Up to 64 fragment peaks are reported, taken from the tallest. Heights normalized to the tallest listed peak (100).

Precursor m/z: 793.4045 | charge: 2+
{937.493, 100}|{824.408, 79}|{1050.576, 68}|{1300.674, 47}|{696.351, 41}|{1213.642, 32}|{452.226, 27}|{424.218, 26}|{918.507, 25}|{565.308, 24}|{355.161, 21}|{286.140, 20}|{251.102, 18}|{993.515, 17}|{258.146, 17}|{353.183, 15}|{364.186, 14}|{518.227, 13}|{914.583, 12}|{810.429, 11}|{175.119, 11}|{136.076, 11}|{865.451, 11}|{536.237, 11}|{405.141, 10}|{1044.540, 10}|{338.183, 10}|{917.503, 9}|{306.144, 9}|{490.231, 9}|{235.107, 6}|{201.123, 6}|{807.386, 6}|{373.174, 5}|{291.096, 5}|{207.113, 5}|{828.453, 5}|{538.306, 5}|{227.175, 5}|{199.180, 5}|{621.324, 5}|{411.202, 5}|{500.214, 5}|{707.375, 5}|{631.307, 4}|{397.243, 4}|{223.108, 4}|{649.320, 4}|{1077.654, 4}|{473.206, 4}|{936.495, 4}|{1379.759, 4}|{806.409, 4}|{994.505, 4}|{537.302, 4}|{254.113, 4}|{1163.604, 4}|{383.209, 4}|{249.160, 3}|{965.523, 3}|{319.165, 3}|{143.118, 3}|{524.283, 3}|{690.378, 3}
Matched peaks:
y1: 175.119
y2: 338.183
y3: 452.226
y4: 565.308
y5: 696.351
y6: 824.408
y7: 937.493
y8: 1050.576
y9: 1213.642
y10: 1300.674
b3: 286.140
b4: 373.174
b5: 536.237
b6: 649.320
y6-NH3: 807.386
b4-H2O: 355.161
b5-H2O: 518.227
b6-H2O: 631.307
a3: 258.146
a6: 621.324
internal-LL-CO: 199.180
internal-IS: 201.123
internal-SY-CO: 223.108
internal-LL: 227.175
internal-SY: 251.102
internal-ISY: 364.186
Y immonium: 136.076
Ranked matches:
  DGISYLLQMLNYR (0.99)
Modified residues: none
Bond coverage: 10 of 12
Taxon: Homo sapiens
Precursor neutral mass: 1584.794 Da
Order not fixed by the main ion series: D1-I3

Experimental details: The sample was sourced from Homo sapiens. Sample details: run type: fraction series; strain: Hep3B; material: cells; health: hepatocellular carcinoma; method: Q Exactive, data-dependent LC-MS/MS; fraction: fraction 21. Note that fragmentation was by HCD.